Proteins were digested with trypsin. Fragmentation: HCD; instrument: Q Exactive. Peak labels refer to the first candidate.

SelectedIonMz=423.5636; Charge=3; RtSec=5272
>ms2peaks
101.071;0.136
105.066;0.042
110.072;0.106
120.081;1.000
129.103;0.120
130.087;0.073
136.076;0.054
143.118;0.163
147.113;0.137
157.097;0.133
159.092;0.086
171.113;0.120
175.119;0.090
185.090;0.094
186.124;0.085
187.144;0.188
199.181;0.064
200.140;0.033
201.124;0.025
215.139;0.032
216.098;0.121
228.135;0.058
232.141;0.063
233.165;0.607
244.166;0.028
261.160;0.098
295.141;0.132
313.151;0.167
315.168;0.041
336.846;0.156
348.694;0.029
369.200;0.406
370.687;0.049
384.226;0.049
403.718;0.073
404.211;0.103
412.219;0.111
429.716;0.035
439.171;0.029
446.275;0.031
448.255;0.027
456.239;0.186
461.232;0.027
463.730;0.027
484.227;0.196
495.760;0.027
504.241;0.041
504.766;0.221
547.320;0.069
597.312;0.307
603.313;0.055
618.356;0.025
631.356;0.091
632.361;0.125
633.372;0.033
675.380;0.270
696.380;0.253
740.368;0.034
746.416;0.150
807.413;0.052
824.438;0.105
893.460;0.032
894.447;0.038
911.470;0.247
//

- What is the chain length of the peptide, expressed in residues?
  A total of 11 residues.

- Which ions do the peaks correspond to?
  y1 = 175.119 | y2 = 232.141 | y3 = 369.200 | y4 = 484.227 | y5 = 597.312 | y6 = 696.380 | y6++ = 348.694 | y7 = 824.438 | y8 = 911.470 | y8++ = 456.239 | y9++ = 504.766 | y9+++ = 336.846 | b2 = 261.160 | y7-NH3 = 807.413 | y7-H2O++ = 403.718 | y7-NH3++ = 404.211 | y8-H2O = 893.460 | y8-NH3 = 894.447 | y9-H2O++ = 495.760 | a2 = 233.165 | int(PS-CO) = 157.097 | int(PS) = 185.090 | int(QV-CO) = 200.140 | int(SQ) = 216.098 | int(QV) = 228.135 | int(PSQ-H2O) = 295.141 | int(PSQ) = 313.151 | int(SQV) = 315.168 | int(PSQV) = 412.219 | imm(Q) = 101.071 | imm(H) = 110.072 | imm(F) = 120.081

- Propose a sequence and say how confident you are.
  - FLPSQVIDHGR: very high, 99%